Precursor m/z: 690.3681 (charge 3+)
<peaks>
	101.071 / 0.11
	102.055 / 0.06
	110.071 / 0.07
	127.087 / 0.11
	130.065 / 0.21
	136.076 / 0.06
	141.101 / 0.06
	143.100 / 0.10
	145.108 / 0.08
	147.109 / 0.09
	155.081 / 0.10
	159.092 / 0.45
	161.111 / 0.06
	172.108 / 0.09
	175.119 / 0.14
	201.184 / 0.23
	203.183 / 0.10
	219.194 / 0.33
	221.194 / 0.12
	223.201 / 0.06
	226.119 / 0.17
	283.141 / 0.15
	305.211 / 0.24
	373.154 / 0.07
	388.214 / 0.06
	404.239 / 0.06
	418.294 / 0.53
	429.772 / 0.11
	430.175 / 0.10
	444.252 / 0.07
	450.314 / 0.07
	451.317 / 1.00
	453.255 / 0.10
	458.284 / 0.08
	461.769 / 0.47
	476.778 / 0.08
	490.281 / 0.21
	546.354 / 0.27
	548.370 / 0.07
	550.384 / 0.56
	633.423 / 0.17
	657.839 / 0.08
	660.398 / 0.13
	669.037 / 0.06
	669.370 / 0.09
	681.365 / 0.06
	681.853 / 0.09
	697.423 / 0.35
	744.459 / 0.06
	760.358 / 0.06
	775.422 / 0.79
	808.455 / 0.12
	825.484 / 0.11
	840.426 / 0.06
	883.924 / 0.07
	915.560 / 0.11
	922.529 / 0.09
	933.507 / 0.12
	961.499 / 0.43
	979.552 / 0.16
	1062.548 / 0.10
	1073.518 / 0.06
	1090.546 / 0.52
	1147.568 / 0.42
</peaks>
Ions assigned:
- y1, 451.32
- b4, 775.42
- y2, 550.38
- b1, 418.29
- b6, 1090.55
- y5++, 461.77
- immonium W, 159.09
- b5, 961.50
- b7, 1147.57
- y3, 697.42
- b2, 546.35
- tag ion, 305.21
- y6++, 490.28
- PQ internal, 226.12
- y3-CH4SO, 633.42
- y6, 979.55
- GPQ internal, 283.14
- b3, 660.40
- y4-NH3, 808.46
- a5, 933.51
- immonium Q, 101.07
- GP-CO internal, 127.09
- y4, 825.48
- y5-CH4SO++, 429.77
- y6-CH4SO, 915.56
- y5-NH3++, 453.26
- a6, 1062.55
- GPQM(ox) internal, 430.18
- GP internal, 155.08
- y5, 922.53
- parent-CH4SO+++ isotope, 669.37
- y6-CH4SO++, 458.28
- PQM(ox) internal, 373.15
- parent-CH4SO+++, 669.04
- b6-NH3, 1073.52
Top hit: (itraq8)-IQNDWQ(deam)GPQM(ox)VK(itraq8), 0.99
Mods: an iTRAQ 8-plex tag on the N-terminus, deamidation on Q6, oxidation on M10 and an iTRAQ 8-plex tag on K12
Error: -2.3 ppm
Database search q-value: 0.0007
From protein: Uncharacterized protein (PTTT1_LOCUS5717, A0A8J9SW73)
Residues: 30-41
Taxon: Phaeodactylum tricornutum
Precursor neutral mass: 2068.082 Da

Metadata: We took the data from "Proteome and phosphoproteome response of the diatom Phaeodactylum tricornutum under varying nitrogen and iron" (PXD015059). Sample source (organism): Phaeodactylum tricornutum. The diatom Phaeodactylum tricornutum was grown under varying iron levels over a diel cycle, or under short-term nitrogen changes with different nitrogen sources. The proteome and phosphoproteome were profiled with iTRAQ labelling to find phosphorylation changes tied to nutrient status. Experimental condition: material: cells. The protein sample was treated with trypsin for digestion. Spectrometer: LTQ Orbitrap Velos.